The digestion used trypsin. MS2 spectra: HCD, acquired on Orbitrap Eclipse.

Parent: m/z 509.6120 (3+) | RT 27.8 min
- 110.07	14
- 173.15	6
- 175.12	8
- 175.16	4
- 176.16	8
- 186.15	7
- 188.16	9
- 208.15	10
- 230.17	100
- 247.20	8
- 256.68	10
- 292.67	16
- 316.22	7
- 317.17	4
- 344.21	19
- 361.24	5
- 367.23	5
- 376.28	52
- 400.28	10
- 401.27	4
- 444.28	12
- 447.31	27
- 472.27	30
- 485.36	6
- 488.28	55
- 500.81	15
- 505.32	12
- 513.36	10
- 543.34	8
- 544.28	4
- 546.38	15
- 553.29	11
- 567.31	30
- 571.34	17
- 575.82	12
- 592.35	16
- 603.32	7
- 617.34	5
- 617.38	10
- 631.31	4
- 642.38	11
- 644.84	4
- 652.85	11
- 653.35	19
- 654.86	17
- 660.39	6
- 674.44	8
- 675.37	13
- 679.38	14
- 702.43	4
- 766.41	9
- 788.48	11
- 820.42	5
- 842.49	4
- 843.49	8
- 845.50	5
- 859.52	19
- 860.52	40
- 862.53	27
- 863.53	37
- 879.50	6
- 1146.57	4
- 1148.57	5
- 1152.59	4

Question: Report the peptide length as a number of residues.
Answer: Residue count: 9.

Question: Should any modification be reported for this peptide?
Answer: Yes, the following: a TMT 6/10/11-plex tag on the N-terminus, oxidation on M1 and a TMT 6/10/11-plex tag on K9.

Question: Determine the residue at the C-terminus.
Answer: Lysine (K).

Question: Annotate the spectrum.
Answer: 230.17 is cleaved tag; 488.28 is p-CH4SO³⁺; 376.28 is y1; 567.31 is y8-NH3²⁺; 592.35 is y3; 679.38 is y4; 505.32 is y2; 575.82 is y8²⁺; 766.41 is y5; 879.50 is y6; 631.31 is b3-NH3

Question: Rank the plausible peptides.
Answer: [+229.1629]-M[+15.9949]RDLSSSEK[+229.1629]
Reliability: 0.99